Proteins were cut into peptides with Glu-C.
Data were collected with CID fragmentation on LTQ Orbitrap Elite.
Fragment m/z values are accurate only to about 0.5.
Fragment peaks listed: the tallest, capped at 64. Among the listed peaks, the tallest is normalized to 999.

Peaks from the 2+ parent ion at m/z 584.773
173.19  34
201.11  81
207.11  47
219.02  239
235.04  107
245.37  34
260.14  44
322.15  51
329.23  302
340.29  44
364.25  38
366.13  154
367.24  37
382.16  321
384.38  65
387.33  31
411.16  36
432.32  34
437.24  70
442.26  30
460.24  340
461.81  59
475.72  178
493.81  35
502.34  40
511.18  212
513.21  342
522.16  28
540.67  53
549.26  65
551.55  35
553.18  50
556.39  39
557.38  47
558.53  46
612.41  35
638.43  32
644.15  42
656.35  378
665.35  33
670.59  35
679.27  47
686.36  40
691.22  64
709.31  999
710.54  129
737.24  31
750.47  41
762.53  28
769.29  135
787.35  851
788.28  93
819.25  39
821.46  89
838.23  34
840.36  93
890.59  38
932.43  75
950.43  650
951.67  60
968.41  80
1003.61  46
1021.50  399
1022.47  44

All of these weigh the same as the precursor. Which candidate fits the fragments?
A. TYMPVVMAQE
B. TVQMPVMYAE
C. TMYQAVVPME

B - TVQMPVMYAE.

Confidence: confident, 99%
Identified fragments:
  173.19 a2
  201.11 b2
  219.02 y2
  329.23 b3
  382.16 y3
  432.32 a4
  442.26 b4-18
  460.24 b4
  513.21 y4
  557.38 b5
  612.41 y5
  638.43 b6-18
  656.35 b6
  691.22 y6-18
  709.31 y6
  769.29 b7-18
  787.35 b7
  788.28 b7 13C
  840.36 y7
  932.43 b8-18
  950.43 b8
  968.41 y8
  1021.50 b9
  1022.47 b9 13C